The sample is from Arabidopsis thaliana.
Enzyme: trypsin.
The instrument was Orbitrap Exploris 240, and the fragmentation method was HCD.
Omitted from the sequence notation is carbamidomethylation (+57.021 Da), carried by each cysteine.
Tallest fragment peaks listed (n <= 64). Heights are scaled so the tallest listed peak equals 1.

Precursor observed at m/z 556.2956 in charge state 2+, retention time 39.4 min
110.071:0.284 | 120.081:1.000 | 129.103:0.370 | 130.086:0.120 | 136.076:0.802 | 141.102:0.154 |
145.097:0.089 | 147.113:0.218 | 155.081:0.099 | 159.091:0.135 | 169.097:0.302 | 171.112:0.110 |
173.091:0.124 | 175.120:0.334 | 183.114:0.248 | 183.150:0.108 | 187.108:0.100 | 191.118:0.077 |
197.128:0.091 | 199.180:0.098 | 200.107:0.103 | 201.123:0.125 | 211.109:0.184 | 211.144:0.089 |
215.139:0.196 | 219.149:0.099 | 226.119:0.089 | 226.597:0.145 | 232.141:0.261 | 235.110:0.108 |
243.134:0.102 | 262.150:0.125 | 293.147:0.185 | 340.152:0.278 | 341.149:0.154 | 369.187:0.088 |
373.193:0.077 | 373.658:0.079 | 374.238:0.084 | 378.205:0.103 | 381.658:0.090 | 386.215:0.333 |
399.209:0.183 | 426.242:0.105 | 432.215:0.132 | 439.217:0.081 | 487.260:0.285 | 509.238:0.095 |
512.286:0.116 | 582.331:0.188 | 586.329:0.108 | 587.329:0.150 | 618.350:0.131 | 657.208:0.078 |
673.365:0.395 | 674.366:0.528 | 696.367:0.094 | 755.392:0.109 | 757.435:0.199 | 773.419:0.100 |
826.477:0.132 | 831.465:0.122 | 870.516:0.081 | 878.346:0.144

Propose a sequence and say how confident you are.
(-17.03)-QVEVSVTPGGR 99%

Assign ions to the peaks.
y(1) (175.120) | a(2) (183.114) | b(2) (211.109) | y(2) (232.141) | b(3) (340.152) | y(4)-17 (369.187) | y(8)-17^2+ (378.205) | y(4) (386.215) | b(4) (439.217) | y(5) (487.260) | y(6) (586.329) | y(7) (673.365)

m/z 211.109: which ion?
m/z: 211.109 | Ion: b(2) | Description: the first 2 residues (QV), charge 1+